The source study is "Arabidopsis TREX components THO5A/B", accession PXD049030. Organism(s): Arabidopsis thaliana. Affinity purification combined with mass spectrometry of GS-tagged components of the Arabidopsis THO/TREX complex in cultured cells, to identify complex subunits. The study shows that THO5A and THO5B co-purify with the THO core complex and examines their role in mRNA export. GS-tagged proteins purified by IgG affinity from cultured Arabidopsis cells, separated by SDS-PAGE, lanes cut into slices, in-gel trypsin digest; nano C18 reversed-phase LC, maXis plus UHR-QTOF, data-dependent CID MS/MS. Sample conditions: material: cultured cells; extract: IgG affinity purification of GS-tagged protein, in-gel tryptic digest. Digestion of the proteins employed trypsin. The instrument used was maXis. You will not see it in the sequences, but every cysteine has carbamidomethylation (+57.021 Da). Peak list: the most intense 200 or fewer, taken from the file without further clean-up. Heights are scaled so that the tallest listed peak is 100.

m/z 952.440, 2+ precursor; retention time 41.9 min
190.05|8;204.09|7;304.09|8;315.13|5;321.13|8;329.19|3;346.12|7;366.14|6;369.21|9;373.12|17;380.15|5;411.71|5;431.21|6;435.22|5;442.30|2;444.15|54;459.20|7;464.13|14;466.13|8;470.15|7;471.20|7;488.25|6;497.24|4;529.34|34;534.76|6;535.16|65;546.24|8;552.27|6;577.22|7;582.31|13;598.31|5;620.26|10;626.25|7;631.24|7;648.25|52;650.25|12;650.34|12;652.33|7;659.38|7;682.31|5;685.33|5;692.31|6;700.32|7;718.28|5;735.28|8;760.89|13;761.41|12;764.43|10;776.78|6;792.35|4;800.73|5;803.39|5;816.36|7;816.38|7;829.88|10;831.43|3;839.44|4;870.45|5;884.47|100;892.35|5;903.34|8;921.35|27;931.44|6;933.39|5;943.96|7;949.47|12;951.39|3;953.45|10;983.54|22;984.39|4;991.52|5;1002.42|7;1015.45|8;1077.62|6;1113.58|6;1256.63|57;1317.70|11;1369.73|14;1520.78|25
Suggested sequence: (+42.01)-M(+15.99)NCAISGEVPEEPVVSK (0.99)
Modified residues: acetylation on the N-terminus and oxidation on M1; Chemical formula: C79H130N20O30S2; Monoisotopic mass: 1902.8703 Da; Backbone bonds with an ion: 9 of 16; Neutral mass: 1902.865 Da
Peaks accounted for: y8+ (884.47) | b4+ (535.16) | y12+ (1256.63) | b5+ (648.25) | y5+ (529.34) | b8+ (921.35) | y9+ (983.54) | b3+ (464.13) | y13+ (1369.73) | b1+ (190.05) | b2+ (304.09) | b8-H2O+ (903.34) | b6+ (735.28) | internal NCAI (459.20) | internal PEEPV (552.27)